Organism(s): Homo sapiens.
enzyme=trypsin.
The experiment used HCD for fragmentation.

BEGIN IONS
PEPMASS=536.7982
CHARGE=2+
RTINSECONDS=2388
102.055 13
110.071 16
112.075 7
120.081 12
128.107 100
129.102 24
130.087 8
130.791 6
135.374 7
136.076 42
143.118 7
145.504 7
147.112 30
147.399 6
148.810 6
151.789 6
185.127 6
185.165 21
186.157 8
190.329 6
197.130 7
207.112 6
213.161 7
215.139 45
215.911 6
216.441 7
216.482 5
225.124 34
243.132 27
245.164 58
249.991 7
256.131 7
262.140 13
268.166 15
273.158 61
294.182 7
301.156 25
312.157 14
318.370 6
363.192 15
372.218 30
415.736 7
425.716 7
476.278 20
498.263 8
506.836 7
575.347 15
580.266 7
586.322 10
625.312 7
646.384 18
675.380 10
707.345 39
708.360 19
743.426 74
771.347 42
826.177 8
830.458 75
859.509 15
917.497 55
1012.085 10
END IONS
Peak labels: 128.107 a1; 129.102 y1-H2O; 130.087 y1-NH3; 147.112 y1; 185.165 internal VI-CO; 213.161 internal VI; 215.139 a2; 225.124 b2-H2O; 243.132 b2; 256.131 internal SPA; 262.140 y2; 268.166 internal PAV; 312.157 b3-H2O; 363.192 y3; 372.218 y7++; 415.736 y8++; 476.278 y4; 498.263 b5; 575.347 y5; 646.384 y6; 743.426 y7; 830.458 y8; 917.497 y9
Proposed peptide: [Acetyl]-LSSPAVITDK (0.99)
Mods: acetylation on the N-terminus
Share of listed intensity explained: 55%
Cleavages seen: 9 of 9
From protein: Plasminogen (PLG, P00747)
Protein positions: 671-680